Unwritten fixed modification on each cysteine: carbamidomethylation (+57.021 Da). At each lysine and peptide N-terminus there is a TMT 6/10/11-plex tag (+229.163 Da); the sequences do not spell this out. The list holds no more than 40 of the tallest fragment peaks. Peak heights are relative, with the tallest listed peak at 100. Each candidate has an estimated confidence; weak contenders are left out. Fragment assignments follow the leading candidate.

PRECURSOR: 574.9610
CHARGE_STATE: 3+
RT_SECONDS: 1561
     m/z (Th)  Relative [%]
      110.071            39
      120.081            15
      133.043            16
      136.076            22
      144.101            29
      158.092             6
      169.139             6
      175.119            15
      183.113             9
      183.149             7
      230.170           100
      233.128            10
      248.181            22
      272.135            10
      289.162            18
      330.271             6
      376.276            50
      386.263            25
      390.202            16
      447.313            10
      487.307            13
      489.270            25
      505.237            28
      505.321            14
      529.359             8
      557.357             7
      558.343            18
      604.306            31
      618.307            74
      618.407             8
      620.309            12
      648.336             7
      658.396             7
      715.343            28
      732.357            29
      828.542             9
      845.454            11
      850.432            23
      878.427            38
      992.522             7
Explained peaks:
| m/z | ion |
|---|---|
| 175.119 | y(1) |
| 289.162 | y(2) |
| 505.237 | y(4) |
| 604.306 | y(5) |
| 732.357 | y(6) |
| 845.454 | y(7) |
| 390.202 | b(1) |
| 489.270 | b(2) |
| 618.307 | b(3) |
| 878.427 | b(5) |
| 158.092 | y(1)-NH3 |
| 272.135 | y(2)-NH3 |
| 715.343 | y(6)-NH3 |
| 850.432 | a(5) |
| 133.043 | imm(C(cam)) |
| 136.076 | imm(Y) |
| 230.170 | whole tag |
Plausible peptides:
#1 CVEPYIQVSENR (confidence 0.99)
PTMs: only the fixed ones | Elemental formula: C71[13C]4H120N19[15N]O24S | Mass error: +0.1 ppm | Intensity explained: 59% | Taxon: Homo sapiens | Neutral mass: 1721.861 Da | Order taken from the database: P4-Y5, S9-E10

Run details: Species: Homo sapiens. Experimental condition: material: vitreous humor. Protein digestion was performed with trypsin. Fragmentation: HCD; instrument: Orbitrap Exploris 480.